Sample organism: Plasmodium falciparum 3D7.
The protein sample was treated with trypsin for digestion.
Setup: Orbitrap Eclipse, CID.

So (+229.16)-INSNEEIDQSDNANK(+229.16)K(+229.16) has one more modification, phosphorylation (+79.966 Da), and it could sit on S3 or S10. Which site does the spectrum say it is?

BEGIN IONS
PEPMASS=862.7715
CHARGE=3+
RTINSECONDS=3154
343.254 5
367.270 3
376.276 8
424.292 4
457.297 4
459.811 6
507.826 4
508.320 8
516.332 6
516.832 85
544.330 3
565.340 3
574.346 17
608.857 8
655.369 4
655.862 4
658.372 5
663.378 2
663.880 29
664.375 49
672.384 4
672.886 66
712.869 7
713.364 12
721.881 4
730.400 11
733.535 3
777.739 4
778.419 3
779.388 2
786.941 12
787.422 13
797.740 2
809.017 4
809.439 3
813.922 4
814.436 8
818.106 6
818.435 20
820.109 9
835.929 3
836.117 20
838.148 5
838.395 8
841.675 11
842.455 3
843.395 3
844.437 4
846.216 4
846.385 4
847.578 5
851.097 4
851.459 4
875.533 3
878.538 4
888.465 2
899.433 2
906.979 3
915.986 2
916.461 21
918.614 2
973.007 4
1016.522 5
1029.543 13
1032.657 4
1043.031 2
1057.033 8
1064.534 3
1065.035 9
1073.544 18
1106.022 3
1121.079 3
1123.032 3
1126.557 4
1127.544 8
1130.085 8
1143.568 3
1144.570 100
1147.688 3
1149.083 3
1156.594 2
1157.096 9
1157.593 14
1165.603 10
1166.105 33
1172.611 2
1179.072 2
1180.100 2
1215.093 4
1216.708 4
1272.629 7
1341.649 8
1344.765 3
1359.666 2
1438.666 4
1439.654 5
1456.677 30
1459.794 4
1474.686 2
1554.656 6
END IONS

(+229.16)-INSNEEIDQS(+79.97)DNANK(+229.16)K(+229.16), modified at S10. A modification at S10 accounts for b7 at 1029.543, b8 at 1144.570 and b9 at 1272.629, whereas one at S3 does not.

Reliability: 99%
Ions assigned: y1 at 376.276, y2 at 733.535, y2++ at 367.270, y3 at 847.578, y3++ at 424.292, y4 at 918.614, y4++ at 459.811, y5 at 1032.657, y5++ at 516.832, y6 at 1147.688, y6++ at 574.346, y8++ at 721.881, y9++ at 779.388, y10++ at 835.929, b1 at 343.254, b2 at 457.297, b3 at 544.330, b4 at 658.372, b5 at 787.422, b6 at 916.461, b7 at 1029.543, b8 at 1144.570, b9 at 1272.629, b11 at 1554.656, b15++ at 1106.022, y5-NH3++ at 508.320, y6-H2O++ at 565.340, y7-H3PO4 at 1216.708, y7-H3PO4++ at 608.857, y8-H3PO4 at 1344.765, y8-H3PO4++ at 672.886, y8-H2O++ at 712.869, y8-NH3++ at 713.364, y9-H3PO4 at 1459.794, y9-H3PO4++ at 730.400, y10-H3PO4++ at 786.941, y11-H3PO4++ at 851.459, y12-H3PO4++ at 915.986, y13-H3PO4++ at 973.007, y14-H3PO4++ at 1016.522, y15-H3PO4++ at 1073.544, b6-NH3 at 899.433, b8-H2O at 1126.557, b8-NH3 at 1127.544, b10-H3PO4 at 1341.649, b11-H3PO4 at 1456.677, b15-H3PO4++ at 1057.033, a3 at 516.332, a6 at 888.465